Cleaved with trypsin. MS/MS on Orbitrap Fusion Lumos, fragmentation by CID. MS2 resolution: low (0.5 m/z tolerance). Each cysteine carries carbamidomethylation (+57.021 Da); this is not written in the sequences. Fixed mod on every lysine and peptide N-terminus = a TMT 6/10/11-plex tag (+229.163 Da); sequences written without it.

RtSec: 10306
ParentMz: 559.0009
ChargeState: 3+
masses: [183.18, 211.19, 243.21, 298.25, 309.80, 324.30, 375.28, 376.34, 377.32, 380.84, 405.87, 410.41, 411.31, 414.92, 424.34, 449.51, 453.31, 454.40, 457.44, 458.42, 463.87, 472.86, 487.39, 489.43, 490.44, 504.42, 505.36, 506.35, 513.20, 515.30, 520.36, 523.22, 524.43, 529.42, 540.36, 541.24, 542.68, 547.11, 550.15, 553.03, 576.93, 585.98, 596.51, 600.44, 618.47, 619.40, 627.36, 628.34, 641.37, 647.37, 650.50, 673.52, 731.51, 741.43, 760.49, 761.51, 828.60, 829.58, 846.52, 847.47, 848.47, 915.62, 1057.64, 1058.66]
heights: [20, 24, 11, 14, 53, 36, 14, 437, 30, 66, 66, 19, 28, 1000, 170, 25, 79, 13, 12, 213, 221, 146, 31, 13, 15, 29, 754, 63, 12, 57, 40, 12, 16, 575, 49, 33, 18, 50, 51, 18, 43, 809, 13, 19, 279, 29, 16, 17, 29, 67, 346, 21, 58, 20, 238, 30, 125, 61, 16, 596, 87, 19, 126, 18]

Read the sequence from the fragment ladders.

The uncharged mass of the precursor at m/z 559.0009 (3+) is 1673.981 Da.

For the y series, read from the C-terminus and start from water plus a proton (19.018):
y1 376.34: +357.32 = K(+229.16)
y2 505.36: +129.02 = E
y3 618.47: +113.11 = L/I
y4 731.51: +113.04 = L/I
y5 828.60: +97.09 = P
y6 915.62: +87.02 = S
End of the y ladder to MH+: 759.37 = an unread stretch

The b ladder begins at 1.007 (a proton) and is read from the N-terminus:
b 647.37: +646.36 = an unread stretch
b 760.49: +113.12 = L/I
b 847.47: +86.98 = S
b 1057.64: +210.17 = a gap that could be L/I + P
Spacing between the final b ion and MH+ minus water: 599.34 = an unread stretch

Sequence with mass gaps: [646.36]LSPLLEK. L is written for L/I.

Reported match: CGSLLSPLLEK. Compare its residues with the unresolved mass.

(tmt)-C(cam)GSL weighs 646.331, for the gap of 646.36.
Whole peptide: calculated 1673.979 Da, measured 1673.981.

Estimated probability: 99%
Matched peaks:
- y3++, 309.80
- y1, 376.34
- y1 isotope, 377.32
- b5++, 380.84
- y5-H2O++, 405.87
- y5++, 414.92
- b6++, 424.34
- y6-H2O++, 449.51
- y6++, 458.42
- b7-H2O++, 463.87
- b7++, 472.86
- y2-H2O, 487.39
- y2, 505.36
- b8-H2O++, 520.36
- b8++, 529.42
- b9-H2O++, 576.93
- b9++, 585.98
- y3, 618.47
- b10-H2O++, 641.37
- b4, 647.37
- b10++, 650.50
- y4, 731.51
- b5, 760.49
- b5 isotope, 761.51
- y5, 828.60
- b6, 847.47
- b6 isotope, 848.47
- y6, 915.62
- b8, 1057.64
- b8 isotope, 1058.66